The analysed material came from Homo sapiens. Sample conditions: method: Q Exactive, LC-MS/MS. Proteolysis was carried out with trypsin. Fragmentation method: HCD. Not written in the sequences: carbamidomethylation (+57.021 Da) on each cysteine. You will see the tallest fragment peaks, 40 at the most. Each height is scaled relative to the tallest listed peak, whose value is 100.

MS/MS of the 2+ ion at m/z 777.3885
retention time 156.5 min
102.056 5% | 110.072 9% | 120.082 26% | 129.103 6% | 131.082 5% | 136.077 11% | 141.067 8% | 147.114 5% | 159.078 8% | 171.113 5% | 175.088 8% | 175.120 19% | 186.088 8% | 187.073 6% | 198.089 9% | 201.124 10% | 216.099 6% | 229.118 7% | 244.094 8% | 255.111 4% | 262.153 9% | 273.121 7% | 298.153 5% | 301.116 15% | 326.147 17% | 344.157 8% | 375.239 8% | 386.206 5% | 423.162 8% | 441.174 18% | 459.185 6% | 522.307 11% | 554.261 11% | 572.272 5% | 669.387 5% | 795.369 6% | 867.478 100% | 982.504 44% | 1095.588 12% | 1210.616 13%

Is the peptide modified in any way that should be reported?
Yes, the peptide is modified: deamidation on N6.

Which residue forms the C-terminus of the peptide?
Arginine, symbol R.

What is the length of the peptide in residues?
It contains 15 residues.

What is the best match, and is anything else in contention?
GTGGAN[Deamidated]IDPTFFLSR 99%

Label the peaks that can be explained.
175.120 y1, 262.153 y2, 375.239 y3, 522.307 y4, 867.478 y7, 982.504 y8, 1095.588 y9, 1210.616 y10, 159.078 b2, 216.099 b3, 273.121 b4, 344.157 b5, 459.185 b6, 572.272 b7, 141.067 b2-H2O, 198.089 b3-H2O, 255.111 b4-H2O, 326.147 b5-H2O, 441.174 b6-H2O, 554.261 b7-H2O, 131.082 a2, 186.088 int. GGA, 187.073 int. AN[Deamidated], 201.124 int. LS, 229.118 int. N[Deamidated]I, 244.094 int. GAN[Deamidated], 301.116 int. GGAN[Deamidated], 120.082 imm F

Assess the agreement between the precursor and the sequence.
With a calculated m/z of 777.3834, the error comes to +6.6 ppm.

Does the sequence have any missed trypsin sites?
No missed sites.

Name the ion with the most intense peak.
The ion at m/z 867.478 is y7, corresponding to the last 7 residues (PTFFLSR), charge 1+.